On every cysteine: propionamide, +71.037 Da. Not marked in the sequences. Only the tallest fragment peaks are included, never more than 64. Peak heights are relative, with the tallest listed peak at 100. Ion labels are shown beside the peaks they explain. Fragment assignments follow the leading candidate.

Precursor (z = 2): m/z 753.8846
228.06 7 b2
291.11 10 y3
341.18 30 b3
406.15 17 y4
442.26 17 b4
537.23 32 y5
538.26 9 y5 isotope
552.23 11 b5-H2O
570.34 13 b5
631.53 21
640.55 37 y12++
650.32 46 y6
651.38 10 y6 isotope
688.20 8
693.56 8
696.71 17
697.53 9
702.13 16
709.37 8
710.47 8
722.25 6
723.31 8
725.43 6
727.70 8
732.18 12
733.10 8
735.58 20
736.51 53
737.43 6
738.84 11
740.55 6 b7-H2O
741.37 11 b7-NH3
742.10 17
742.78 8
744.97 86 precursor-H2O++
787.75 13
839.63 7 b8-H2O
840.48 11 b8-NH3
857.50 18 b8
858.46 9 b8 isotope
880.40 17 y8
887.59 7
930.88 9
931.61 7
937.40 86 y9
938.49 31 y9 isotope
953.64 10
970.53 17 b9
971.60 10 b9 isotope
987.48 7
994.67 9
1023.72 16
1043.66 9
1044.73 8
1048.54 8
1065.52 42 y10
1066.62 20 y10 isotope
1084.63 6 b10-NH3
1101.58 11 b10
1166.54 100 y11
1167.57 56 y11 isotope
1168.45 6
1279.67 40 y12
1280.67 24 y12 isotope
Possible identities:
#1 NLLTQGMVLMDGSK	very high
Molecular formula: C63H111N17O21S2; Explained intensity: 70%; Bond coverage: 9 of 13; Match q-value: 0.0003; Species: Clostridioides difficile

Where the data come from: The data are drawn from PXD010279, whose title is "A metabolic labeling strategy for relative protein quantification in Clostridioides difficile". This one is from Clostridioides difficile 630. Experimental condition: strain: 630Δerm; material: cells; extract: cytosolic protein fraction; medium: brain heart infusion (BHI) complex medium; time: late exponential phase; internal standard: 15N-labelled cells grown on 15N-CDCM. The peptides result from digestion with trypsin. Instrument used: LTQ Orbitrap Velos. Fragmentation used: CID. Expect fragment mass errors of up to 0.5 m/z.